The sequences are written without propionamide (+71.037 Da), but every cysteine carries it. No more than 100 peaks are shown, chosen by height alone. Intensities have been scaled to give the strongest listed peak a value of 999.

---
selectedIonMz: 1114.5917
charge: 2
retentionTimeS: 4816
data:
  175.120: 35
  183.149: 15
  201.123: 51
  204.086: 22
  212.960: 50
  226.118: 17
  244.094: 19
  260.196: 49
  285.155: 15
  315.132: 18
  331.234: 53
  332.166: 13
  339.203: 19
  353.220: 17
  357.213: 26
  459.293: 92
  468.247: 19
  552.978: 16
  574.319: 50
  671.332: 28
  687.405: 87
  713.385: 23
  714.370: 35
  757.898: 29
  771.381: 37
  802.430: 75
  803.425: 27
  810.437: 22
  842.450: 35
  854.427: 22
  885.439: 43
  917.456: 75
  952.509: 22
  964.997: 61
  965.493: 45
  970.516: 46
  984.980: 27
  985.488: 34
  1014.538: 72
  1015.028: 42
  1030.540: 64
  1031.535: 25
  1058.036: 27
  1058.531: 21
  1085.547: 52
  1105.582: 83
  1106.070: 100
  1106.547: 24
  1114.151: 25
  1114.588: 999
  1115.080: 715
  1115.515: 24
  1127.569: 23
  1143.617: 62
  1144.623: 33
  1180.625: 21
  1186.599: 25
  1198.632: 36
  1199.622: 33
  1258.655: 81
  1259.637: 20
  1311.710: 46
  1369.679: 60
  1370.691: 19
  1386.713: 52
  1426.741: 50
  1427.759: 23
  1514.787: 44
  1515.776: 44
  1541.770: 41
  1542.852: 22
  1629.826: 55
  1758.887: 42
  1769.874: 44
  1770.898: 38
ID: LSVGLEDKQDLLDDLDQALK (prob. 0.99)
Molecular formula: C96H162N24O36
Precursor mass error: +4.7 ppm
Intensity explained: 85%
Bond coverage: 18 of 19
Order not shown by the fragments: L19-K20
Matched peaks: 1114.588 = prec++; 1115.080 = prec++ M+1; 1106.070 = prec-NH3++; 459.293 = y4+; 687.405 = y6+; 1105.582 = prec-H2O++; 1258.655 = y11+; 917.456 = y8+; 802.430 = y7+; 1014.538 = y18++; 1030.540 = y9+; 1143.617 = y10+; 964.997 = y17++; 1369.679 = y12-NH3+; 1629.826 = y14+; 331.234 = y3+; 1085.547 = b10+; 1386.713 = y12+; 201.123 = b2+; 574.319 = y5+; 1426.741 = b13+; 260.196 = y2+; 970.516 = b9+; 1311.710 = b12+; 965.493 = y17++ M+1; 1769.874 = b16+; 1514.787 = y13+; 885.439 = b16++; 1758.887 = y15+; 1541.770 = b14+; 771.381 = b14++; 1198.632 = b11+; 714.370 = b7+; 842.450 = b8+; 985.488 = b18++ M+1; 1144.623 = y10+ M+1; 757.898 = y13++; 1058.036 = y19++; 984.980 = b18++; 357.213 = b4+; 1031.535 = y9+ M+1; 952.509 = b9-H2O+; 1180.625 = b11-H2O+; 1058.531 = y19++ M+1; 339.203 = b4-H2O+; 1370.691 = y12-NH3+ M+1; 244.094 = QD internal; 315.132 = DQA internal

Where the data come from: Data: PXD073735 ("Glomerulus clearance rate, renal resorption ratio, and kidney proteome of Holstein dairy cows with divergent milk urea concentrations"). The sample was obtained from Bos taurus. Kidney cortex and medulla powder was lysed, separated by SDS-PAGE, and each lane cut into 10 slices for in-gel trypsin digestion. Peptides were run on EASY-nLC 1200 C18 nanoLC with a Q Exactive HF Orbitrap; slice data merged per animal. Experimental condition: strain: German Holstein; material: kidney cortex and medulla; medium: total mixed ration, 15% crude protein. Proteins were proteolysed with trypsin. Measurements were performed with Q Exactive HF as the instrument.